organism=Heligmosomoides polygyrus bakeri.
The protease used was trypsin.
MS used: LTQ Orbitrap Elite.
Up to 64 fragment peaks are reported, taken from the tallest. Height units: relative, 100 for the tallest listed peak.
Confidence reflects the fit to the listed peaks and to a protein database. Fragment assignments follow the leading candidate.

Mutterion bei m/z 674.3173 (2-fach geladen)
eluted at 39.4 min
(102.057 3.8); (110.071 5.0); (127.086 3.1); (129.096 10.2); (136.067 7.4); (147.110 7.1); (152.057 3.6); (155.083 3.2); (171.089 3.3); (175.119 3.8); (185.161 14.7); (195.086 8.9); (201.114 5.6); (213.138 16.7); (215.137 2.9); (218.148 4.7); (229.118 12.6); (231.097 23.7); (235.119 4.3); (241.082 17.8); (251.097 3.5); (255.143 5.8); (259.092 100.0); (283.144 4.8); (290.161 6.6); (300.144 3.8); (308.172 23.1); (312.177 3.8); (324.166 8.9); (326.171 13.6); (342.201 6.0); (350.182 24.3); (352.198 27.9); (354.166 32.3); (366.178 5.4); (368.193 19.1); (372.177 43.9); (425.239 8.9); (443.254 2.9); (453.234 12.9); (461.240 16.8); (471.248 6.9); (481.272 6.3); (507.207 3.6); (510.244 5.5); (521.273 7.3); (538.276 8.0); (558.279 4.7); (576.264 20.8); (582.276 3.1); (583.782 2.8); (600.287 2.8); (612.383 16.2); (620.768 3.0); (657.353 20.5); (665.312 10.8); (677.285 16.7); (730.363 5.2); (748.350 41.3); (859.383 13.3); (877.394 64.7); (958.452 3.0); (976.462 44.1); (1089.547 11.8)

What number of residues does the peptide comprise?
A total of 13 residues.

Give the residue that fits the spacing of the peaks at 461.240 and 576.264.
The gap comes to 115.024. The residue that fits is asparagine (N) with deamidation, residue mass 115.027.

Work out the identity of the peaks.
147.110: y(1), 218.148: y(2), 461.240: y(5), 576.264: y(6), 748.350: y(8), 877.394: y(9), 976.462: y(10), 1089.547: y(11), 259.092: b(2), 372.177: b(3), 471.248: b(4), 600.287: b(5), 859.383: y(9)-H2O, 958.452: y(10)-H2O, 241.082: b(2)-H2O, 354.166: b(3)-H2O, 453.234: b(4)-H2O, 582.276: b(5)-H2O, 231.097: a(2), 443.254: a(4), 665.312: precursor-H2O²⁺, 229.118: int(VE), 342.201: int(EIV)

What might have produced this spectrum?
EEIVEATN[Deamidated]GDAAK
Confidence: 0.99

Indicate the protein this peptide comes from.
HnRNP-R, Q splicing factor family (HPBE_LOCUS20558, A0A183GE35), residues 15 to 27.